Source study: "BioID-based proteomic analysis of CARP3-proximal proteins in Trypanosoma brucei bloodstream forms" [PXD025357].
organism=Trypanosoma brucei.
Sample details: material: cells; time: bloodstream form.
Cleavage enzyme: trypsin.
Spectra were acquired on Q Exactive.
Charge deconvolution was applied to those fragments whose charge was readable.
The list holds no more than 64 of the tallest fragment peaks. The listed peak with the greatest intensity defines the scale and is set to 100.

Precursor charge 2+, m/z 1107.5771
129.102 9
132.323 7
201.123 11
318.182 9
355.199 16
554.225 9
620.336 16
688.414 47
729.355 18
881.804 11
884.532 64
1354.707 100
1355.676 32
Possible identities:
1. TVTALC[Carbamidomethyl]TIPEEDPVPLFVGR, 60%
2. other, 40%
Precursor neutral mass: 2213.140 Da
Interpreted peaks:
688.414 → y(6)
884.532 → y(8)
1354.707 → y(12)
201.123 → b(2)
355.199 → b(4)-H2O
729.355 → b(7)-H2O